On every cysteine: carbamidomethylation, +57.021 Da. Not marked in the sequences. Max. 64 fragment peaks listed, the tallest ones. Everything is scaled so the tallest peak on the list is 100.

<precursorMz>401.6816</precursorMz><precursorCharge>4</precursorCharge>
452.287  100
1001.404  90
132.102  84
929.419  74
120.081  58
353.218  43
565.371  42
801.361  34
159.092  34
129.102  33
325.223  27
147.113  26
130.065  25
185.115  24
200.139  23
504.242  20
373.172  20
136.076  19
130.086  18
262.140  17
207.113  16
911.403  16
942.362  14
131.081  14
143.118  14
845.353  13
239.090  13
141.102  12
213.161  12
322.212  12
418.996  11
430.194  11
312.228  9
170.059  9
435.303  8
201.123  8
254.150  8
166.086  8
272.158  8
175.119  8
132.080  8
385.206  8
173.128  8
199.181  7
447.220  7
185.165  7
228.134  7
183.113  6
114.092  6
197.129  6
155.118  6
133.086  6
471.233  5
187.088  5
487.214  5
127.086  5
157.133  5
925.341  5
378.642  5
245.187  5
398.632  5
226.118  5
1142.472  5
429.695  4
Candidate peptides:
  NISFTVWDVGGQDK and a calcium ion in place of two protons (+37.947 Da), position not fixed by the fragments, 90%
Neutral mass: 1602.697 Da
Assigned peaks: 1001.40 b8, 120.08 imm(F), 159.09 imm(W), 129.10 y1-H2O, 147.11 y1, 200.14 a2, 504.24 y5, 373.17 y3-NH3, 130.09 y1-NH3, 262.14 y2, 942.36 y8, 430.19 y4-NH3, 447.22 y4, 228.13 b2, 187.09 y3-NH3^2+, 487.21 y5-NH3, 925.34 y8-NH3, 378.64 y7^2+, 1142.47 y10

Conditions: The biological material was derived from Mus musculus. Recorded for this sample: strain: NOD; material: pancreatic islets. Digestion: trypsin. The mass spectrometer used for acquisition was timsTOF. Processing: isotope clusters collapsed and converted to charge 1; other peaks left as measured.